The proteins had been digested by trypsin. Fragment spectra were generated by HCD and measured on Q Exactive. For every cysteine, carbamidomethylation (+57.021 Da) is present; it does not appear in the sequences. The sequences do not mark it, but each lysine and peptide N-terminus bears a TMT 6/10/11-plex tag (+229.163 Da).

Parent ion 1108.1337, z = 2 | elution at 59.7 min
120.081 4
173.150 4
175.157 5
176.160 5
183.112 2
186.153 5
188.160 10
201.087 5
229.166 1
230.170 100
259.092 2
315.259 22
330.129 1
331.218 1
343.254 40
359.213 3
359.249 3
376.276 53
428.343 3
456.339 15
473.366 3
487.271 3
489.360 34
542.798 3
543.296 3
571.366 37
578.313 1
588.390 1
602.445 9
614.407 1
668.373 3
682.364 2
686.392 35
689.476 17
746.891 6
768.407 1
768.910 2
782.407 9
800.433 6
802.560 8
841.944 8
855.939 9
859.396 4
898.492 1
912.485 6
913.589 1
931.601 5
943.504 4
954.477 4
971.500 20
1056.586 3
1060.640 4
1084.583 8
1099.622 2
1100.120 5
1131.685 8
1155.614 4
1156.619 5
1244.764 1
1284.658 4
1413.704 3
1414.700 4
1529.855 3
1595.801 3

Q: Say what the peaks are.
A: 376.276 is y1 +K; 489.360 is y2 +L; 602.445 is y3 +I; 689.476 is y4 +S; 802.560 is y5 +L; 931.601 is y6 +E; 1060.640 is y7 +E; 1131.685 is y8 +A; 1244.764 is y9 +I; 343.254 is b1 +L; 456.339 is b2 +L; 571.366 is b3 +D; 686.392 is b4 +D; 800.433 is b5 +N; 971.500 is b7 +GN; 1084.583 is b8 +I; 1155.614 is b9 +A; 1284.658 is b10 +E; 1413.704 is b11 +E; 359.249 is y1-17; 913.589 is y6-18; 954.477 is b7-17; 1595.801 is b13-18; 315.259 is a1; 428.343 is a2; 943.504 is a7; 1056.586 is a8; 1099.622 is prec-17^2; 201.087 is internal-AE; 259.092 is internal-EE; 330.129 is internal-AEE; 230.170 is whole tag; 1100.120 is prec-17^2 iso1; 1156.619 is b9 iso1; 1414.700 is b11 iso1

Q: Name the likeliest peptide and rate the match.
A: LLDDNGNIAEELSILK
Estimated confidence: confident